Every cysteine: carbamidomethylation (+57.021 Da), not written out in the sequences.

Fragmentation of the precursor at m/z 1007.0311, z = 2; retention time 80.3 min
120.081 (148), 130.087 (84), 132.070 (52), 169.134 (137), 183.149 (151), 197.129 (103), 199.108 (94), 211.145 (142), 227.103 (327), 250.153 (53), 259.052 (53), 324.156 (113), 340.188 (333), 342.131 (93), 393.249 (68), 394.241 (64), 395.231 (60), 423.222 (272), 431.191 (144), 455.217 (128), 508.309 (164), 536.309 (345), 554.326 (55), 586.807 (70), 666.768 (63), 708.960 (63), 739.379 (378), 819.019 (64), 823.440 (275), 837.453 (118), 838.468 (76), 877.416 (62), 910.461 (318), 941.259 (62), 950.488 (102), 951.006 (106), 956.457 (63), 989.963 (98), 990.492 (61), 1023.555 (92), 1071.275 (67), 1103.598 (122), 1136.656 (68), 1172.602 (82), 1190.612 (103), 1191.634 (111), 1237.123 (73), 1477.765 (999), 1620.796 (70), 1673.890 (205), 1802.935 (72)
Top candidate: IPEPVPEDLISPFADFVK (prob. 99%)
Mods: none; Molecular formula: C96H145N19O28; Theoretical neutral mass: 2012.0506 Da; Precursor error: -1.5 ppm; Cleavages seen: 9 of 17; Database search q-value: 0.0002; Species: Aspergillus oryzae; Measured neutral mass: 2012.048 Da; Residues whose order the peaks leave open: P4-V5, P6-D8, P12-D15, F16-K18
Matched peaks:
- 120.081: Imm-F
- 130.087: y1-NH3
- 169.134: int. PV-CO
- 183.149: a2
- 197.129: int. PV
- 199.108: int. PE-CO
- 211.145: b2
- 227.103: int. PE
- 324.156: int. PEP
- 340.188: b3
- 342.131: int. PED
- 393.249: y3
- 423.222: int. PEPV
- 431.191: int. PFAD
- 455.217: int. PEDL
- 536.309: b5
- 739.379: y13²⁺
- 823.440: y7
- 837.453: y15²⁺
- 877.416: b8
- 910.461: y8
- 950.488: y17²⁺
- 1023.555: y9
- 1103.598: b10
- 1136.656: y10
- 1172.602: b11-H2O
- 1190.612: b11
- 1477.765: y13
- 1620.796: b15
- 1673.890: y15
- 1802.935: y16

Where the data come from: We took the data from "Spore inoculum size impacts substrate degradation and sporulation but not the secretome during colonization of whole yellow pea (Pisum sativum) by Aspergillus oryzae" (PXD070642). The study covers Lathyrus oleraceus and Aspergillus oryzae RIB40. Sample conditions: material: aqueous extract of colonized pea; time: 7 days; medium: whole yellow pea (solid-state fermentation). The sample was digested using trypsin. The experiment used Orbitrap Exploris 480 as its mass spectrometer.